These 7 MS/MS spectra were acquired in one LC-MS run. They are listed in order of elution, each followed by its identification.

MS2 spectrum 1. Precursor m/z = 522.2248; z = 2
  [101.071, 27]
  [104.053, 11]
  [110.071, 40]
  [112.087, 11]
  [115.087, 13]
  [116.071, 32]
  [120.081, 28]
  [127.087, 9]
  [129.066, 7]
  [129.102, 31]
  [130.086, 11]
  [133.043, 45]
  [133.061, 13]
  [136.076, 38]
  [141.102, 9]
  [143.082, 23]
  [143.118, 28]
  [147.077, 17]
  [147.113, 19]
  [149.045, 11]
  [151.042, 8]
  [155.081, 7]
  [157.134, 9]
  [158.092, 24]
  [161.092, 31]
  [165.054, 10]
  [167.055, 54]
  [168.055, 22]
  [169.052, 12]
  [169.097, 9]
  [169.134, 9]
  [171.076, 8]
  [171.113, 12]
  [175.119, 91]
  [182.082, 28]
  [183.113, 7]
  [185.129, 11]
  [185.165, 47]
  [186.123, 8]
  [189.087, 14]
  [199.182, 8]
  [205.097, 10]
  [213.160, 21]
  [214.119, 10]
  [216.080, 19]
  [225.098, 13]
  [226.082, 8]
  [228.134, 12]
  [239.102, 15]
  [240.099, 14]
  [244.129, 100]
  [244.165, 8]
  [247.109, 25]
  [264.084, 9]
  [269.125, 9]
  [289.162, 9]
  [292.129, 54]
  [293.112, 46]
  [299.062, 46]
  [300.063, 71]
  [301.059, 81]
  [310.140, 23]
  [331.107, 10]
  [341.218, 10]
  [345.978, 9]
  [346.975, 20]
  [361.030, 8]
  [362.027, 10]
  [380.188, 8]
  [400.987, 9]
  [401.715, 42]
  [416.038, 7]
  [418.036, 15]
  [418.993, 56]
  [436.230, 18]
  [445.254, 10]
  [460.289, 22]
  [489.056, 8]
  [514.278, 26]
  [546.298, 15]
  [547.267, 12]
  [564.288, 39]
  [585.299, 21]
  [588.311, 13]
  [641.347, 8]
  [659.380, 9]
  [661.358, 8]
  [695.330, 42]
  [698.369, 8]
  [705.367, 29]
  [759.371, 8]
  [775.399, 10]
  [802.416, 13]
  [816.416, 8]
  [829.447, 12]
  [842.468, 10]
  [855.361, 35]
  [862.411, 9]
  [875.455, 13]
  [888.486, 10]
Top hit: STC[Carbamidomethyl]MQFNR
Estimated probability: 99%
Observed mass: 1042.435 Da; Order not shown by the fragments: S1-T2
Assigned peaks: 175.119 = y1 | 133.043 = Imm-C(cam) | 695.330 = y5 | 564.288 = y4 | 855.361 = y6 | 161.092 = a2 | 120.081 = Imm-F | 101.071 = Imm-Q | 158.092 = y1-NH3 | 436.230 = y3 | 189.087 = b2 | 547.267 = y4-NH3 | 112.087 = Imm-R-NH3 | 104.053 = Imm-M | 331.107 = b3-H2O | 289.162 = y2 | 171.076 = b2-H2O

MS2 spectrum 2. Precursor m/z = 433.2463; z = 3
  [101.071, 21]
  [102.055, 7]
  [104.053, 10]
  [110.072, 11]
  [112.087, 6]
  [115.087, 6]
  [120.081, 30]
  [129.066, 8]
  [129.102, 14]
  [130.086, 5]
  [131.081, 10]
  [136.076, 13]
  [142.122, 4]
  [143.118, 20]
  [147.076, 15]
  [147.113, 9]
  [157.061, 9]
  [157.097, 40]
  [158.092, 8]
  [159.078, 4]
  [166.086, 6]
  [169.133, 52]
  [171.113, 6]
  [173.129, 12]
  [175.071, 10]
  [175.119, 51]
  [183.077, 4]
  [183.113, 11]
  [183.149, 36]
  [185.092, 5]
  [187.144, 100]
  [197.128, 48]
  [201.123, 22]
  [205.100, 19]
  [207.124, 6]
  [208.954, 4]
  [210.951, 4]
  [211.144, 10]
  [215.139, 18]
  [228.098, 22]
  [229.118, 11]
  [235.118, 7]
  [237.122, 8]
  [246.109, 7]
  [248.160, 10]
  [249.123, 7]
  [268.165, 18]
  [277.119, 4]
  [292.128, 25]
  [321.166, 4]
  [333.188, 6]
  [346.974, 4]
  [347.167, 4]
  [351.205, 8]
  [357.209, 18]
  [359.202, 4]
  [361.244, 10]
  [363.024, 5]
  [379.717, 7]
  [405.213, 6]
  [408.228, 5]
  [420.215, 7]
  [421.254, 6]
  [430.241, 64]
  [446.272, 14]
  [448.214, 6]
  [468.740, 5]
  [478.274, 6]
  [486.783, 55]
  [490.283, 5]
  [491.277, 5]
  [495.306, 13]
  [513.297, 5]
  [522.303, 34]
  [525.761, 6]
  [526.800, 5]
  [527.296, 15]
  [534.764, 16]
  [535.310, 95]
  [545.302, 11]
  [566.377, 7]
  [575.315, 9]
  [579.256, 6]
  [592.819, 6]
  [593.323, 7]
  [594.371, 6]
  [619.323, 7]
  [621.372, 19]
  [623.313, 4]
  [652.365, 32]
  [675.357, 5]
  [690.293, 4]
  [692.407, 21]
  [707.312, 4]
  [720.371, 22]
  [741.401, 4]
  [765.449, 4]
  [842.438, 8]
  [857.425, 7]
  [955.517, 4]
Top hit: IDPLTGRPTTAR
Estimated probability: 99%
Observed mass: 1296.717 Da; Order not shown by the fragments: P8-A11
Assigned peaks: 535.310 = y10(2+) | 430.241 = y8(2+) | 486.783 = y9(2+) | 175.119 = y1 | 201.123 = a2 | 357.209 = y10(3+) | 527.296 = y5-H2O | 545.302 = y5 | 229.118 = b2 | 158.092 = y1-NH3 | 351.205 = y6(2+) | 842.438 = y8-NH3 | 379.717 = y7(2+) | 593.323 = y11(2+) 13C | 592.819 = y11(2+) | 112.087 = Imm-R-NH3 | 478.274 = y9-NH3(2+) | 741.401 = y7-NH3

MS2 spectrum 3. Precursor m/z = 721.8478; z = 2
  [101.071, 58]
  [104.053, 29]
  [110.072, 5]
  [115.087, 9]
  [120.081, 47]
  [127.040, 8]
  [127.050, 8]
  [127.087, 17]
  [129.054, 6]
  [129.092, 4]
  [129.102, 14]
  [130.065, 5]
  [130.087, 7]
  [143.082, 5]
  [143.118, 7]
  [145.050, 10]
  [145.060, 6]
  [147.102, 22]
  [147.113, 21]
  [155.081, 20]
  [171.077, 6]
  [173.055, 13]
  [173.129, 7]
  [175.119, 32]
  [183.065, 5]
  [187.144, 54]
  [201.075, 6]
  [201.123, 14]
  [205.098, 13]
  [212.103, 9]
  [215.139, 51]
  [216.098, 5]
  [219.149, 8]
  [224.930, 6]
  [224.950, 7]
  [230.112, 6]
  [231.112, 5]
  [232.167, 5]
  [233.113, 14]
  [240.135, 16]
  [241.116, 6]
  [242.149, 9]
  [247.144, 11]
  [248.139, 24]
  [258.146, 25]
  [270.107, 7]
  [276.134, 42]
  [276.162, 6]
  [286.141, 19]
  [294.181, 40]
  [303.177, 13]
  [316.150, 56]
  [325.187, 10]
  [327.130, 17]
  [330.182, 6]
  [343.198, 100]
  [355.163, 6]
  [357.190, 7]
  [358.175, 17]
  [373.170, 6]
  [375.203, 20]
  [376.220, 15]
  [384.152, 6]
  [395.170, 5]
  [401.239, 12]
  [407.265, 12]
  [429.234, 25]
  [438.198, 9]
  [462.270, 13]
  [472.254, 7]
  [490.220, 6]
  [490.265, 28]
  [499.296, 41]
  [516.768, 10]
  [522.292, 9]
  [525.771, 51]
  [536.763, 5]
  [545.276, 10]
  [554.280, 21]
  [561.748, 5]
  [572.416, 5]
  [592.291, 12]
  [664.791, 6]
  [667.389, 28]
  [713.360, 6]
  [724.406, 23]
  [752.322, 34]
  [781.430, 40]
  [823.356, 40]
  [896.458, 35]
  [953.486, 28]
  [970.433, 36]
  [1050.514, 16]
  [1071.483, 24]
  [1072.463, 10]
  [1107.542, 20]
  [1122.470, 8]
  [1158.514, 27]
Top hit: FGMGPGN[Deamidated]GGPAPVQR
Estimated probability: 99%
Observed mass: 1441.681 Da; Order not shown by the fragments: F1-G2, P10-A11, P12-V13
Assigned peaks: 101.071 = Imm-Q | 525.771 = y11(2+) | 120.081 = Imm-F | 499.296 = y4 | 781.430 = y8 | 896.458 = y9 | 175.119 = y1 | 104.053 = Imm-M | 953.486 = y10 | 667.389 = y6 | 724.406 = y7 | 554.280 = y12(2+) | 1107.542 = y12 | 327.130 = internal-GPGN[Deamidated] | 1050.514 = y11 | 303.177 = y2 | 205.098 = b2 | 325.187 = internal-PVQ | 212.103 = internal-GPG | 270.107 = internal-PGN[Deamidated] | 384.152 = internal-PGN[Deamidated]GG | 490.220 = b5

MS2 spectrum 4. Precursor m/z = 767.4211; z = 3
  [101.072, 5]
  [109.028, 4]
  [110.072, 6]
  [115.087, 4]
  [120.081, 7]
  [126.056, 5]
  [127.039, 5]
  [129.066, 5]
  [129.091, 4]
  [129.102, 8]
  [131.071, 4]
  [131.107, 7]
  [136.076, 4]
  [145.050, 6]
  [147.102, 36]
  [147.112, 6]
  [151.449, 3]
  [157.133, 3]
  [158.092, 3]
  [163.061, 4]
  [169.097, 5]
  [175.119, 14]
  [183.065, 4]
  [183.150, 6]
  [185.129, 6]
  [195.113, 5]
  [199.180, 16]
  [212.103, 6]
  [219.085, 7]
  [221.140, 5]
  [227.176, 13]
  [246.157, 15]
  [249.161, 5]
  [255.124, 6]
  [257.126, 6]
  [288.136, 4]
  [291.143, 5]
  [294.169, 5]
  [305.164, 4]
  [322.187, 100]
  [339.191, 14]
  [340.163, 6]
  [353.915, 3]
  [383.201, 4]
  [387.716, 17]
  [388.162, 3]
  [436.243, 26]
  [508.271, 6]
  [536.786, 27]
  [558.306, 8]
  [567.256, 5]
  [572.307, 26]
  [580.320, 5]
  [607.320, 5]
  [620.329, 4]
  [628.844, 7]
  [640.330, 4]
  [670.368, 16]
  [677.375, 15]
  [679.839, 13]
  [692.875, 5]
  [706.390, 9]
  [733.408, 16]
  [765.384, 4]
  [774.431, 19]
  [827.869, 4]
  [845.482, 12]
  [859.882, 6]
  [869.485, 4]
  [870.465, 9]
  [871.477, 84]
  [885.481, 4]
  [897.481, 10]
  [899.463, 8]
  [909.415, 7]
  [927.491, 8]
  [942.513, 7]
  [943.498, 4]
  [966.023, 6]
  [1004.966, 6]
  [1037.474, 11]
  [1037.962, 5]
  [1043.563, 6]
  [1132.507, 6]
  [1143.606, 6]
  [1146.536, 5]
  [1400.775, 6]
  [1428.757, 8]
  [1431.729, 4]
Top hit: HRPASALPGGAGALTAPPPPPGGPR selected as M+1
Estimated probability: 99%
Observed mass: 2299.241 Da (M+1 peak); Order not shown by the fragments: H1-R2, P3-A6, P8-A11, P20-P24
Assigned peaks: 871.477 = y9 | 536.786 = b12(2+) | 436.243 = y9(2+) | 572.307 = b13(2+) | 774.431 = y8 | 387.716 = y8(2+) | 670.368 = b15-H2O(2+) | 733.408 = b7 | 677.375 = y7 | 339.191 = y7(2+) | 175.119 = y1 | 870.465 = b9-NH3 | 927.491 = b10-NH3 | 1428.757 = b16 | 942.513 = y10 | 628.844 = b14(2+) | 1400.775 = a16 | 1043.563 = y11 | 257.126 = internal-GAGA | 185.129 = internal-AL | 1143.606 = b13 | 212.103 = internal-PGG | 110.072 = Imm-H | 508.271 = b11(2+) | 340.163 = internal-PGGAG | 294.169 = b2 | 101.072 = internal-GA-CO | 195.113 = internal-PP | 580.320 = y6 | 129.066 = internal-GA | 169.097 = internal-PA | 869.485 = b9-H2O | 620.329 = b6 | 157.133 = internal-AL-CO | 158.092 = y1-NH3

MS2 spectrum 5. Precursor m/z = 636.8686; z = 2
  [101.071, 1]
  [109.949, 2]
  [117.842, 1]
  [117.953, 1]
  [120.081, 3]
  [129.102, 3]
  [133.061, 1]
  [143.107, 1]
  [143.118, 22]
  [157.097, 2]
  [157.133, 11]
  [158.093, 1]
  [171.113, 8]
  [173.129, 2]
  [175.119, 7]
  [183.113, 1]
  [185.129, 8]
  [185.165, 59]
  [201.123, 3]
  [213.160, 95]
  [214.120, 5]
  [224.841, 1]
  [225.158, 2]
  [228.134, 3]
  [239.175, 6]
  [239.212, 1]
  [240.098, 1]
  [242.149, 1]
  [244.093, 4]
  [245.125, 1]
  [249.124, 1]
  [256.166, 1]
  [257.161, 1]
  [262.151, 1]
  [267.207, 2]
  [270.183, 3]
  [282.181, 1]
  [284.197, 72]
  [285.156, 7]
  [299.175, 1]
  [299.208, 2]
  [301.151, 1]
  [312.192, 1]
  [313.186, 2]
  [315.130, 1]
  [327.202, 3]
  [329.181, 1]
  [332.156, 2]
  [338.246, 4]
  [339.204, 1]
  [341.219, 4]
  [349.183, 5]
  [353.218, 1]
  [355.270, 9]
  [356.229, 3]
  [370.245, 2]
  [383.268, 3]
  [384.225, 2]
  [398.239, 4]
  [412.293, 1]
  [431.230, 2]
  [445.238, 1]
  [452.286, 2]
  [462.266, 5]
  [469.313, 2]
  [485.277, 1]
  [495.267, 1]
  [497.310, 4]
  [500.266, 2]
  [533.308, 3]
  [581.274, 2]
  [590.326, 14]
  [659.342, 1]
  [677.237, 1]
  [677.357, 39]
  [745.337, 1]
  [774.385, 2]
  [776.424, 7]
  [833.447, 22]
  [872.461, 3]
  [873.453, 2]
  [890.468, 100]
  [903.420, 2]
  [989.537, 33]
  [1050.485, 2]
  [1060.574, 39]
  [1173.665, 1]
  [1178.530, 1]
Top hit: VLAVGGVSGALSSR
Estimated probability: 99%
Observed mass: 1271.723 Da; Order not shown by the fragments: none
Assigned peaks: 890.468 = y10 | 213.160 = b2 | 284.197 = b3 | 185.165 = a2 | 677.357 = y7 | 1060.574 = y12 | 989.537 = y11 | 833.447 = y9 | 143.118 = internal-AV-CO | 590.326 = y6 | 157.133 = internal-LA-CO | 355.270 = a4 | 185.129 = internal-LA | 171.113 = internal-AV | 776.424 = y8 | 285.156 = internal-AVGG | 175.119 = y1 | 349.183 = y3 | 214.120 = internal-VGG | 462.266 = y4 | 341.219 = internal-LAVG | 497.310 = b6 | 533.308 = y5 | 383.268 = b4 | 872.461 = y10-H2O | 228.134 = internal-AVG | 201.123 = internal-LS | 129.102 = internal-VG-CO | 469.313 = a6 | 313.186 = internal-VGGV | 173.129 = internal-LS-CO | 332.156 = y3-NH3 | 157.097 = internal-VG | 245.125 = y2-NH3 | 1173.665 = y13 | 262.151 = y2 | 242.149 = internal-GAL | 659.342 = y7-H2O | 329.181 = internal-SGAL | 445.238 = y4-NH3 | 183.113 = internal-LS-H2O | 158.093 = y1-NH3 | 301.151 = internal-GGVS | 495.267 = y11(2+)

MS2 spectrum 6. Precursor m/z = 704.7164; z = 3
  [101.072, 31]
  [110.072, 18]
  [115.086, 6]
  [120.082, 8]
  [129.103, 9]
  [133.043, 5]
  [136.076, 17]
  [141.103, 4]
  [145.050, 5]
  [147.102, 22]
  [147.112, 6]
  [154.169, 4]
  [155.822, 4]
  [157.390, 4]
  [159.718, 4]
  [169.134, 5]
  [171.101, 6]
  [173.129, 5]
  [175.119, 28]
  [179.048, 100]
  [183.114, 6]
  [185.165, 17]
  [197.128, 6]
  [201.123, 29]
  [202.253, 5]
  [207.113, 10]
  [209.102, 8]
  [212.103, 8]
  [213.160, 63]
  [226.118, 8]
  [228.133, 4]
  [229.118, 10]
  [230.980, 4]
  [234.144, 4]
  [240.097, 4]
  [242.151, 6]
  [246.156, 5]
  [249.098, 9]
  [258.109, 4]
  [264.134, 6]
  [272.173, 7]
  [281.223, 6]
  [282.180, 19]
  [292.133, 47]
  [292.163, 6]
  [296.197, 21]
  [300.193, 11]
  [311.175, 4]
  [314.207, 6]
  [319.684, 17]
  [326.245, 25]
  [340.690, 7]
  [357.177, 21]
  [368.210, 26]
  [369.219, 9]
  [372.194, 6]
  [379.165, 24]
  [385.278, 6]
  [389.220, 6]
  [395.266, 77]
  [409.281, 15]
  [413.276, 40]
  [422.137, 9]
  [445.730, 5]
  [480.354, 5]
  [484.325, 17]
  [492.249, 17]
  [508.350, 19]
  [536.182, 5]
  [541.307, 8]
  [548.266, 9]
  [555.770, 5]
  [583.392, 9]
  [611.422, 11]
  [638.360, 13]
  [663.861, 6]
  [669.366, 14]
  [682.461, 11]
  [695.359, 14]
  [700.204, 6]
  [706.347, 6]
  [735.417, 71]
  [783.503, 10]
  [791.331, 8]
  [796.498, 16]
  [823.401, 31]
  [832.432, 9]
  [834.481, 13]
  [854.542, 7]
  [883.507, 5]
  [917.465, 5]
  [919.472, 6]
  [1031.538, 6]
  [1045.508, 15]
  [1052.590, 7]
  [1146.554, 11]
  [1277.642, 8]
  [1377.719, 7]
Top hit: RGTAPSVYGTSSLVPPTAPPR selected as M+1
Estimated probability: 90%
Observed mass: 2111.127 Da (M+1 peak); Order not shown by the fragments: R1-V7, G9-L13, T17-A18
Assigned peaks: 735.417 = y7 | 175.119 = y1 | 368.210 = y7(2+) | 136.076 = Imm-Y | 319.684 = y6(2+) | 669.366 = b7 | 834.481 = y8 | 638.360 = y6 | 1146.554 = b12-H2O | 369.219 = y3 | 832.432 = b8 | 541.307 = y5 | 1277.642 = b13 | 272.173 = y2 | 311.175 = y6-NH3(2+)

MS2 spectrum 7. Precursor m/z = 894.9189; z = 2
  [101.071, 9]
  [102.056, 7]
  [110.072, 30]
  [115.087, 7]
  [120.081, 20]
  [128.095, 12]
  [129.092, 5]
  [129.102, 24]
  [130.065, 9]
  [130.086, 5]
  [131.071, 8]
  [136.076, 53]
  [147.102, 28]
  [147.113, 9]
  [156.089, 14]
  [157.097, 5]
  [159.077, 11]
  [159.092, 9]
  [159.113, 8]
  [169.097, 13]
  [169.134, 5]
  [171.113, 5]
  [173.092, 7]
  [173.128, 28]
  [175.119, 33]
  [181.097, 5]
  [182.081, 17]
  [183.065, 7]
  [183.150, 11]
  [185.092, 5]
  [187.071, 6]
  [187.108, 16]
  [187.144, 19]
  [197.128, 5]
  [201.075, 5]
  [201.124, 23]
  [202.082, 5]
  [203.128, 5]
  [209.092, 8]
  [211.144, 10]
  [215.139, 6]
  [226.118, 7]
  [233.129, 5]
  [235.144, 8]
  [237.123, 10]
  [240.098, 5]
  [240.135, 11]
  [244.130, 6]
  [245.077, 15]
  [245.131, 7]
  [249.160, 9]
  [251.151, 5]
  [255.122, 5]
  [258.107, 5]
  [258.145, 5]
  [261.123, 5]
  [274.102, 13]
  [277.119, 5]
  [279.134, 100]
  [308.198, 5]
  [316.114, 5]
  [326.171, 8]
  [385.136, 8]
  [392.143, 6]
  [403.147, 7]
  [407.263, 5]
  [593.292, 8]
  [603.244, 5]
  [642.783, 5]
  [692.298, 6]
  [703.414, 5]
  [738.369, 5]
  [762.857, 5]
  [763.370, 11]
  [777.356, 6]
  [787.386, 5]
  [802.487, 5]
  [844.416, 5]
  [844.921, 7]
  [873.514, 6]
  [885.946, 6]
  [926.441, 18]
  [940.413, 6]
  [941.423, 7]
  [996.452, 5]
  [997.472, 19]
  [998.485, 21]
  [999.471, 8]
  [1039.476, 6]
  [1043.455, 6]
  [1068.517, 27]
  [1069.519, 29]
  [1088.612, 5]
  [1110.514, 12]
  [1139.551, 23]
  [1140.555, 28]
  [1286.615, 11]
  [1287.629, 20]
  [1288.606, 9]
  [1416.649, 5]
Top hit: VSADEFAAAYNMTLER selected as M+1
Estimated probability: 99%
Observed mass: 1787.823 Da (M+1 peak); Order not shown by the fragments: V1-S2, D4-E5, N11-E15
Assigned peaks: 136.076 = Imm-Y | 175.119 = y1 | 1069.519 = y9 13C | 1140.555 = y10 13C | 1068.517 = y9 | 1139.551 = y10 | 120.081 = Imm-F | 997.472 = y8 | 926.441 = y7 | 187.108 = b2 | 274.102 = internal-SAD | 169.097 = b2-H2O | 240.135 = b3-H2O | 1286.615 = y11 | 763.370 = y6 | 159.113 = a2 | 102.056 = Imm-E | 403.147 = internal-SADE | 392.143 = internal-DEF | 316.114 = internal-ADE | 258.145 = b3

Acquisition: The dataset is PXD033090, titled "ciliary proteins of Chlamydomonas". This one is from Chlamydomonas reinhardtii. Recorded for this sample: strain: 21gr (CC-1690, mt+); genotype: wild type; material: cilia. The peptides come from proteins digested with trypsin. Mass spectrometer: Q Exactive HF. Fragmentation method: HCD.